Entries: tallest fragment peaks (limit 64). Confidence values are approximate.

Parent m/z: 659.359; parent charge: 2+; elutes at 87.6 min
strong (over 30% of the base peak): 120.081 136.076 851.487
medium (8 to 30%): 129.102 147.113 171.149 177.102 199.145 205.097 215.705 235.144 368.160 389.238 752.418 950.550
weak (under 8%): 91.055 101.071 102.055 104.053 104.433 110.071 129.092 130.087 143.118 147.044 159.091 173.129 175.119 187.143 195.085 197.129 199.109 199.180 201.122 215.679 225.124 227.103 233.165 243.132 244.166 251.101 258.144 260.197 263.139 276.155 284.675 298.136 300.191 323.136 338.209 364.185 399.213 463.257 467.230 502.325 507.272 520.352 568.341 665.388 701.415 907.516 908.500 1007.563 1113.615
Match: GFYVVSYLLEK 0.99
Modifications: none; Formula: C65H96N12O17; Calculated mass: 1316.7016 Da
Fragment annotation:
y1 147.113
y2 276.155
y3 389.238
y4 502.325
y5 665.388
y6 752.418
y7 851.487
y8 950.550
y9 1113.615
b2 205.097
b3 368.160
b4 467.230
y1-H2O 129.102
y1-NH3 130.087
y2-H2O 258.144
a2 177.102
int VV-CO 171.149
int VV 199.145
int LE-H2O 225.124
int YV-CO 235.144
int LE 243.132
int SY 251.101
int YV 263.139
int SYL 364.185
int VSYL 463.257
E immonium 102.055
F immonium 120.081
Y immonium 136.076

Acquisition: Peptides were generated by digestion with trypsin. Peptides were fragmented with HCD and the spectra were recorded on Q Exactive HF-X.